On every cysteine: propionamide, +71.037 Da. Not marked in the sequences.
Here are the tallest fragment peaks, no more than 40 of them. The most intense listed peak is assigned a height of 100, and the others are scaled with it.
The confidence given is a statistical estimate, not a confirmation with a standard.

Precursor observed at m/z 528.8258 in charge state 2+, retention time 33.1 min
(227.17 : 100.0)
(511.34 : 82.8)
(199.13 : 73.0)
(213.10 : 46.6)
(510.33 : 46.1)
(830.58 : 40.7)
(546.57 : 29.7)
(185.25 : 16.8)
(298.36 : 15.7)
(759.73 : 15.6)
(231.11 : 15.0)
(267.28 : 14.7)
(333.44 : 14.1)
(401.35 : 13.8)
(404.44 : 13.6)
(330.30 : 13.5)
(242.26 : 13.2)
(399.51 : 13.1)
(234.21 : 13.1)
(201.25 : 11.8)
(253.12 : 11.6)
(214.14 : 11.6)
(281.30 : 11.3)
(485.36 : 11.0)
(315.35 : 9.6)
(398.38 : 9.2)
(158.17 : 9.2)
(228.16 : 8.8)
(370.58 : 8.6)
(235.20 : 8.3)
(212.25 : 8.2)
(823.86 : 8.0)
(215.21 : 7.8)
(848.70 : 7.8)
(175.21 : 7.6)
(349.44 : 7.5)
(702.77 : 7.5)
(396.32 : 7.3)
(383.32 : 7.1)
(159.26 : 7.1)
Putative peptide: LLAGGVAAAVSK
Confidence in the match: confident, 99%
Elemental formula: C47H85N13O14 | Bonds covered: 7 of 11 | From protein: ADP/ATP translocase 4 (Slc25a31, Q3V132) | Species: Mus musculus | Specificity: one end was not made by the enzyme | Order not fixed by the main ion series: G5-V6, S11-K12
Peak labels: 199.13: a2 | 227.17: b2 | 234.21: y2 | 298.36: b3 | 315.35: y3-H2O | 333.44: y3 | 404.44: y4 | 511.34: b6 | 546.57: y6 | 702.77: y8 | 759.73: y9 | 823.86: b10 | 830.58: y10

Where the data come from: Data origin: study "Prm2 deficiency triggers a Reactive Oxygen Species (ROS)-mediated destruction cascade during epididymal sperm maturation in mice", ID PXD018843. Biological source: Mus musculus. The study asks how loss of protamine 2 causes secondary sperm defects in mice. Epididymal sperm proteomes of Prm2-deficient, heterozygous and wild-type males were compared by label-free quantitative proteomics. Digestion protease: trypsin. Instrument: LTQ Orbitrap Elite; fragmentation: CID. Fragment tolerance: 0.5 m/z.